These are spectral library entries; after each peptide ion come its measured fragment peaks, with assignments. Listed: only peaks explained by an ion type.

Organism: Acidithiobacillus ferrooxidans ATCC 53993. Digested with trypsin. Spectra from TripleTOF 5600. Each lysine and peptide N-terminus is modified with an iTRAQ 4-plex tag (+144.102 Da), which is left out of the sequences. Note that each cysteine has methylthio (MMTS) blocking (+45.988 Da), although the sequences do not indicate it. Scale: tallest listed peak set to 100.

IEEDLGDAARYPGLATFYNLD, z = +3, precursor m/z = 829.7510
120.079 41 imm(F)
136.074 48 imm(Y)
230.196 17 a1
258.191 23 b1
387.235 22 b2
391.199 15 int. YNL
516.282 49 b3
631.300 93 b4
744.399 36 b5
916.445 41 b7
987.491 26 b8
1359.657 18 b11-H2O
1377.675 17 b11
1412.710 17 y12-NH3
1531.756 18 b13
1616.844 20 a14
1644.819 100 b14
1715.892 57 b15
1798.919 56 b16-H2O
1816.924 28 b16
Assignment confidence: high

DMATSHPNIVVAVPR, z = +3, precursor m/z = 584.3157
110.071 80 imm(H)
175.114 37 y1
255.139 62 y2-NH3
260.141 100 b1
270.177 37 int. VVA
325.185 38 int. PNI
363.181 37 a2
442.274 38 y4
462.208 99 b3
541.348 63 y5
545.252 61 b4-H2O
563.250 44 b4
632.269 41 b5-H2O
650.283 36 b5
753.486 34 y7
867.533 97 y8
964.603 93 y9
Assignment confidence: high

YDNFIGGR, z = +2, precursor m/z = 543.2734
120.082 11 imm(F)
136.077 7 imm(Y)
145.110 21 tag ion
158.094 11 y1-NH3
175.120 12 y1
215.114 5 y2-NH3
232.142 3 y2
272.137 17 y3-NH3
280.181 8 a1
289.162 14 y3
308.173 10 b1
377.145 13 int. DNF
385.216 12 y4-NH3
402.244 15 y4
423.199 27 b2
509.239 8 a3
532.294 4 y5-NH3
537.236 40 b3
549.312 17 y5
646.325 16 y6-NH3
656.314 24 a4
663.350 87 y6
684.306 31 b4
760.359 3 y7-H2O
761.358 7 y7-NH3
778.371 60 y7
797.389 5 b5
854.421 3 b6
1085.542 100 precursor
Assignment confidence: high